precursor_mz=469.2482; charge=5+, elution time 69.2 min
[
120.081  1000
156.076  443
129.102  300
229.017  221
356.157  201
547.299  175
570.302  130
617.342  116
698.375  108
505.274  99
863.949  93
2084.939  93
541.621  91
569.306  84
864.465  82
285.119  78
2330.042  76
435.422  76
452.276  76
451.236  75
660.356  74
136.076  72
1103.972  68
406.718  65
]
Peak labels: 156.076 y1 | 285.119 y2 | 356.157 y3 | 129.102 b2 2+ | 547.299 b14 3+ | 863.949 b15 2+ | 451.236 y4-H2O | 120.081 imm. F
Rank 1: KKDIIKFLQEHGSDSFLAEH (confidence 0.90)
Theoretical neutral mass: 2341.2066 Da | Precursor mass error: -0.9 ppm | Share of listed intensity explained: 61% | Bonds covered: 6 of 19 | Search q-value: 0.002 | Source protein: Peptidyl-prolyl cis-trans isomerase FKBP3 (FKBP3, Q00688) | Protein positions: 22-41 | Protein's organism: Homo sapiens | Neutral mass: 2341.205 Da

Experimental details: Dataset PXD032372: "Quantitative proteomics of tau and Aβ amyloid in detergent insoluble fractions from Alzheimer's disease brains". Sample source (organism): Homo sapiens. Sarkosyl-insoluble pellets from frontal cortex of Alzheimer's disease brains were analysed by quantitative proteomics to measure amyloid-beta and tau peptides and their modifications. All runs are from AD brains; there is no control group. Protease used: Lys-N. Fragment spectra were generated by HCD and measured on Orbitrap Eclipse.